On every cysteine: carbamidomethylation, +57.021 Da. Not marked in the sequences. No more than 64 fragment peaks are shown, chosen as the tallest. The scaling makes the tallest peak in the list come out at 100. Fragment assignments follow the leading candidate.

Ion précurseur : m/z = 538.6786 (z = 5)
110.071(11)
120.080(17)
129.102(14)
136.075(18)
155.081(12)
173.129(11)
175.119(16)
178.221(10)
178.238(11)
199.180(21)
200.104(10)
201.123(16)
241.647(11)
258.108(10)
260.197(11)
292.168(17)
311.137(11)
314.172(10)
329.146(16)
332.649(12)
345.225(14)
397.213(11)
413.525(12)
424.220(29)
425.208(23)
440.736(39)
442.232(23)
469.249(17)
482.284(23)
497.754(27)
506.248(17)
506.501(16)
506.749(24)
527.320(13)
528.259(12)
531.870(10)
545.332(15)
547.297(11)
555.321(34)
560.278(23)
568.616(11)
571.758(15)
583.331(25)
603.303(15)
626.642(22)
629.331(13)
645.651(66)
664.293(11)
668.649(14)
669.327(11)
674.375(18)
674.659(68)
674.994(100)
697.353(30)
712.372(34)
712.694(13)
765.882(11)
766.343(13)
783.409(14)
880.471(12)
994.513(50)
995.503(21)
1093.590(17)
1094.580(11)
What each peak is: 175.119 -> y1 +R; 345.225 -> y3 +AV; 482.284 -> y4 +H; 241.647 -> y4^2; 583.331 -> y5 +T; 292.168 -> y5^2; 712.372 -> y6 +E; 783.409 -> y7 +A; 880.471 -> y8 +P; 440.736 -> y8^2; 469.249 -> y9^2 +G; 994.513 -> y10 +G; 497.754 -> y10^2; 1093.590 -> y11 +V; 547.297 -> y11^2; 697.353 -> y13^2 +HY; 765.882 -> y14^2 +H; 626.642 -> y17^3 +AEF; 645.651 -> y18^3 +G; 674.659 -> y19^3 +S; 200.104 -> b2 +QA; 329.146 -> b3 +E; 442.232 -> b4 +L; 555.321 -> b5 +L; 311.137 -> b3-18; 424.220 -> b4-18; 425.208 -> b4-17; 995.503 -> b10-17; 527.320 -> a5; 155.081 -> GP internal; 173.129 -> LS-28 internal; 201.123 -> LS internal; 258.108 -> GAE internal; 314.172 -> AEL internal; 110.071 -> imm. H; 120.080 -> imm. F; 136.075 -> imm. Y; 674.994 -> y19^3 13C
Potential peptides:
- QAELLLSGAEFHHYVGGPAETHAVR [0.99]
PTMs: none | Formula: C120H181N35O36 | Bond coverage: 19 of 24 | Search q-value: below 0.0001 | Neutral mass: 2688.357 Da | Order taken from the database: Q1-A2, A9-F11, H13-Y14, A23-V24

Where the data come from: Protease: trypsin. MS instrument: Orbitrap Fusion Lumos | fragmentation: HCD.